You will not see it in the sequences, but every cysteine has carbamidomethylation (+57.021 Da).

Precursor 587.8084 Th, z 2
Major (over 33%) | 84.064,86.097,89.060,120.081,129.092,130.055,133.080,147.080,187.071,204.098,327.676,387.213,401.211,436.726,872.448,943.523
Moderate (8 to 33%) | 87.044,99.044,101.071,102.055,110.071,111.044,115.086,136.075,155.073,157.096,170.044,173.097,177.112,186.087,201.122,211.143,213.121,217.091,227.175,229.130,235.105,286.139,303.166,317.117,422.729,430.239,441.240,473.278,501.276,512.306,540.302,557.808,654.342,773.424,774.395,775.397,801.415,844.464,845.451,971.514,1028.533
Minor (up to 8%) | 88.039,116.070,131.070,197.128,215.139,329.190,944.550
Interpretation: RFHVNFAVGQ (confidence 0.99)
Modifications: none
Matched intensity: 40%
Bond coverage: 7 of 9
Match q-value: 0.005
Observed mass: 1173.602 Da
Termini: one end was not made by the enzyme
Fragment assignments:
- y2, 204.098
- y3, 303.166
- b3, 441.240
- b4, 540.302
- b5, 654.342
- b5^2, 327.676
- b6, 801.415
- b6^2, 401.211
- b7, 872.448
- b7^2, 436.726
- b8, 971.514
- b9, 1028.533
- y2-18, 186.087
- y2-17, 187.071
- y3-17, 286.139
- a4, 512.306
- a8, 943.523
- Q immonium, 101.071
- H immonium, 110.071
- F immonium, 120.081

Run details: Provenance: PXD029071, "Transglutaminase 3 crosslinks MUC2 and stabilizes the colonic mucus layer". The sample is from Mus musculus. Sample conditions: strain: C57BL/6N; material: colonic mucus, MUC2 gel band; genotype: wild type. Digestion protease: trypsin. Spectrometer: Q Exactive HF.